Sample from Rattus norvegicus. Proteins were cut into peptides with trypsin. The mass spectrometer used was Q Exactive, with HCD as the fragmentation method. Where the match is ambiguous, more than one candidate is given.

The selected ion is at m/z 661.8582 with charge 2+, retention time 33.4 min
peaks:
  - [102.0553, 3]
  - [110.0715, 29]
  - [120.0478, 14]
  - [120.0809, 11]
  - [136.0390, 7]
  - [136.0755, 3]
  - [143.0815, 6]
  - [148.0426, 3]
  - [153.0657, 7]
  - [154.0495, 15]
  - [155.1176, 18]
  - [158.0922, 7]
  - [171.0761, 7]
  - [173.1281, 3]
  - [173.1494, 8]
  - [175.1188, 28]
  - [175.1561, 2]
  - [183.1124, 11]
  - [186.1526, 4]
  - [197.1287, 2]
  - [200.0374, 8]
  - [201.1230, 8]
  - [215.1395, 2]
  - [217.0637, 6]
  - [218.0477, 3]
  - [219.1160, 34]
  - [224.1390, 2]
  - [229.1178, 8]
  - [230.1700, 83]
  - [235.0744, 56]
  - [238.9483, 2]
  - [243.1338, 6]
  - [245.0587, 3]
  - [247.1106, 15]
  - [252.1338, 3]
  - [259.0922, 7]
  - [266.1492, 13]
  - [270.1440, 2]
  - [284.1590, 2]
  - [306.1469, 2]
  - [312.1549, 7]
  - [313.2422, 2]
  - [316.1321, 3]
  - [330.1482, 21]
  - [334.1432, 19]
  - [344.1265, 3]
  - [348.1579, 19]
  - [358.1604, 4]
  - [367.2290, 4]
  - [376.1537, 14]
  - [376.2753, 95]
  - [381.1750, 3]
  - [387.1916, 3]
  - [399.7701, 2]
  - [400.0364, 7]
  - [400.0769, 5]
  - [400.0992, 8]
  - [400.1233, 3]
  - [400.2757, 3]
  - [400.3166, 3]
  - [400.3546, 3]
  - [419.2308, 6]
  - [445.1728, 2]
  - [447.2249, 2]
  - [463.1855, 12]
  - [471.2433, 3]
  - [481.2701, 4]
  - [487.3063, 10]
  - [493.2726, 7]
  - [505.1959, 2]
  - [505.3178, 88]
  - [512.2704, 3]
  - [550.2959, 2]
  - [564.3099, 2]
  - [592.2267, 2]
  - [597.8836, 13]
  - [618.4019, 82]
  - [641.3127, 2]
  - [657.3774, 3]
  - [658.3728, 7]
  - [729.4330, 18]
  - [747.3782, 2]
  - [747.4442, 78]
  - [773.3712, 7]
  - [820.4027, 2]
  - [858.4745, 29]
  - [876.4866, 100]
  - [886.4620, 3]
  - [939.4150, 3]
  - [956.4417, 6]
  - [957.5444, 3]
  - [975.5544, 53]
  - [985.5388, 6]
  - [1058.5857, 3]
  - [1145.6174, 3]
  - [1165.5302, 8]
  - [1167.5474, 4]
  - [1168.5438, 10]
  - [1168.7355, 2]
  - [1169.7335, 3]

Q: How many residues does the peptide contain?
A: Peptide length = 9 residues.

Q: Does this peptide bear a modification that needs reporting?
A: Yes, this peptide carries oxidation on M3 and a TMT 6/10/11-plex tag on K9.

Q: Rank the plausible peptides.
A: ISM(+15.99)VEELEK(+229.16) (confidence 0.99)

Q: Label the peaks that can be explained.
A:
102.0553	E immonium
173.1281	a(2)
183.1124	b(2)-H2O
201.1230	b(2)
215.1395	int EL-CO
217.0637	int SM(+15.99)-H2O
219.1160	int M(+15.99)V-CO
229.1178	int VE
230.1700	tag ion
235.0744	int SM(+15.99)
243.1338	int EL
247.1106	int M(+15.99)V
259.0922	int EE
284.1590	b(3)-CH4SO
316.1321	int SM(+15.99)V-H2O
330.1482	b(3)-H2O
334.1432	int SM(+15.99)V
348.1579	b(3)
358.1604	int VEE
376.1537	int M(+15.99)VE
376.2753	y(1)
419.2308	a(4)
447.2249	b(4)
463.1855	int SM(+15.99)VE
471.2433	int VEEL
487.3063	y(2)-H2O
505.1959	int M(+15.99)VEE
505.3178	y(2)
512.2704	b(5)-CH4SO
618.4019	y(3)
641.3127	b(6)-CH4SO
729.4330	y(4)-H2O
747.4442	y(4)
858.4745	y(5)-H2O
876.4866	y(5)
957.5444	y(6)-H2O
975.5544	y(6)
1058.5857	y(7)-CH4SO
1145.6174	y(8)-CH4SO

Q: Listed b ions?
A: b2, b3 and b4.

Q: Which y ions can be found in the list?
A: y1, y2, y3, y4, y5 and y6.

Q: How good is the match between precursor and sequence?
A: The computed m/z is 661.8574; the error is therefore +1.2 ppm.